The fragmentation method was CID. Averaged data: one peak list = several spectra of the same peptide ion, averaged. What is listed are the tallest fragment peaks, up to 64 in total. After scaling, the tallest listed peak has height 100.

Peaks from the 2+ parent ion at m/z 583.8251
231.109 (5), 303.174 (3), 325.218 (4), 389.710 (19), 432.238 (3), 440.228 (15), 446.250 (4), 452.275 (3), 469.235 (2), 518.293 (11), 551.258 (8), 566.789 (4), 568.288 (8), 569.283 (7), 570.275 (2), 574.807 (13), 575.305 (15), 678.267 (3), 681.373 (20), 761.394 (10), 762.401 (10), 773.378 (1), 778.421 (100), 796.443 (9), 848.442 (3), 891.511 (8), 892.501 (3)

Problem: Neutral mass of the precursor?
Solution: Neutral mass = 2 × (m/z − 1.00728) = 1165.636 Da.

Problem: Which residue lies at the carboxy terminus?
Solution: Arginine [R].

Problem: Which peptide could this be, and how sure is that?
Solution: QFLPLQHQR - confident, 99%

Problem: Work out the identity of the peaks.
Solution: {"303.174": "y2", "389.710": "y6++", "440.228": "y3", "446.250": "y7++", "452.275": "internal LPLQ", "469.235": "b4-NH3", "551.258": "y4-NH3", "568.288": "y4", "574.807": "precursor-H2O++", "575.305": "precursor-NH3++", "681.373": "y5", "761.394": "y6-NH3", "778.421": "y6", "891.511": "y7", "892.501": "y7 isotope"}

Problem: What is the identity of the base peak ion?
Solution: m/z 778.421 is due to y6, that is, the last 6 residues (PLQHQR), charge 1+.